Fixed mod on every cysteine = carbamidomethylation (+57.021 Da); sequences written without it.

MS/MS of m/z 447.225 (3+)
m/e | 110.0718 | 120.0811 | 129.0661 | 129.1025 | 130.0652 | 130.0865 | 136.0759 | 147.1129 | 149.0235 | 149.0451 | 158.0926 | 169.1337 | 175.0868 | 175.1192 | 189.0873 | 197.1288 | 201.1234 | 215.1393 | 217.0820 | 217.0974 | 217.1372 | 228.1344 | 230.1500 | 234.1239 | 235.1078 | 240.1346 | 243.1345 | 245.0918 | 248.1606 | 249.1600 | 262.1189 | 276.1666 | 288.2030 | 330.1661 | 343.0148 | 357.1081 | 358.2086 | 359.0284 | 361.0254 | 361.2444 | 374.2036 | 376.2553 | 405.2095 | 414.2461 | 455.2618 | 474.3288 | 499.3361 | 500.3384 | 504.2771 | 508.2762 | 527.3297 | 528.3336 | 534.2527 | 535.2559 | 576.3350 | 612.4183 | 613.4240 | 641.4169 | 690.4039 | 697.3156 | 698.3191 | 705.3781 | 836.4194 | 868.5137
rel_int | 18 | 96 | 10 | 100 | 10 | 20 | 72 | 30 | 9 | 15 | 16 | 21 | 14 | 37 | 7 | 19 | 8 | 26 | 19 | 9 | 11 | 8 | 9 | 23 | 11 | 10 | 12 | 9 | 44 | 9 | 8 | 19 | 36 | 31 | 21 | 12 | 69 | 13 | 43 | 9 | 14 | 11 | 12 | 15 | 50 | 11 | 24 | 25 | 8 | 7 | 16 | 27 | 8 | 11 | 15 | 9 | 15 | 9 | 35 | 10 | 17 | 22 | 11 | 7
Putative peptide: NFELMEAEKTK
Est. probability: 99%
Share of listed intensity explained: 29%
Backbone bonds with an ion: 7 of 10
Source protein: Erlin-1 (Erlin1, Q91X78)
Precursor neutral mass: 1338.653 Da
Annotated peaks: 129.10 y(1)-H2O+ | 120.08 imm(F) | 248.16 y(2)+ | 147.11 y(1)+ | 234.12 a(2)+ | 705.38 y(6)+ | 130.09 y(1)-NH3+ | 576.34 y(5)+ | 376.26 y(3)+ | 836.42 y(7)+ | 230.15 y(2)-H2O+ | 245.09 b(2)-NH3+ | 262.12 b(2)+

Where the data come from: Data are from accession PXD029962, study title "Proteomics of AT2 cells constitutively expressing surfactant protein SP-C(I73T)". The sample is from Mus musculus. Conditions of this sample: strain: C57BL/6J; material: isolated lung alveolar type 2 cells; genotype: wild type (WT/CreERT). The proteins underwent trypsin digestion. Instrument: Q Exactive HF, HCD.